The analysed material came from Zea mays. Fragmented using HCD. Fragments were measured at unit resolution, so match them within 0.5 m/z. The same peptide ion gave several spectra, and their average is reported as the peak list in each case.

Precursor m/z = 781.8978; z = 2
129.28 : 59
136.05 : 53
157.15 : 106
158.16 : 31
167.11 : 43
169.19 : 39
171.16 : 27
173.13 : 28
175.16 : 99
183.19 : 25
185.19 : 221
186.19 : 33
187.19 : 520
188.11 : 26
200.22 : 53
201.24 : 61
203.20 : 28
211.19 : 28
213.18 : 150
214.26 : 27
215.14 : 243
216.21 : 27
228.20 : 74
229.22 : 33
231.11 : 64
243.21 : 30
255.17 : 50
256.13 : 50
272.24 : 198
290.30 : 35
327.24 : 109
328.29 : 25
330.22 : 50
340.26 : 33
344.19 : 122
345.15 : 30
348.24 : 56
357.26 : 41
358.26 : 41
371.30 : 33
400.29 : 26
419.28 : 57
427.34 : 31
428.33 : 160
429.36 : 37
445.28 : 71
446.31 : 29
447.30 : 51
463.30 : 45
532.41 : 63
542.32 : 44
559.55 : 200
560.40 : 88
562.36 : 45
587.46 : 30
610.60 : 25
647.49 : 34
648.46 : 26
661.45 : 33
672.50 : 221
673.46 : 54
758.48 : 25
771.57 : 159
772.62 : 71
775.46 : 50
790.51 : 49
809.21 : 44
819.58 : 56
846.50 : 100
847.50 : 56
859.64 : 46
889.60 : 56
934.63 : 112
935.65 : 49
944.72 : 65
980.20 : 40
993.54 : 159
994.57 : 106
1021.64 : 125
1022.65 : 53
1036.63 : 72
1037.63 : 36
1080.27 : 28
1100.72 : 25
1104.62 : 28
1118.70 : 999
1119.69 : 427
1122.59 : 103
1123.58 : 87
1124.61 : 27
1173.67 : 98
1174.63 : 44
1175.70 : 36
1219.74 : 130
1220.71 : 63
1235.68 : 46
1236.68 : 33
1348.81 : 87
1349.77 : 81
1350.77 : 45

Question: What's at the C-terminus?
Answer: R, that is, arginine.

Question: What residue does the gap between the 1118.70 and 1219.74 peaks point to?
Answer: The gap comes to 101.04. The residue that fits is threonine (T), residue mass 101.05.

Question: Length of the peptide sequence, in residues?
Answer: The peptide has 14 residues.

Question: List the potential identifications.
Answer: DVETPSYVLMGVPR, 99%

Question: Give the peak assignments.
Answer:
ion	m/z
y10	1118.70
a2	187.19
y10 isotope	1119.69
b2	215.14
y6	672.50
y2	272.24
y4	428.33
y7	771.57
y11	1219.74
y9	1021.64
b3	344.19
y8	934.63
b3-NH3	327.24
y1-H2O	157.15
y1	175.16
y12	1348.81
y12 isotope	1349.77
y7 isotope	772.62
b4	445.28
y11 isotope	1220.71
y6 isotope	673.46
y9 isotope	1022.65
y8 isotope	935.65
y4 isotope	429.36
y3	371.30
b4-H2O	427.34
b4 isotope	446.31
y10-H2O	1100.72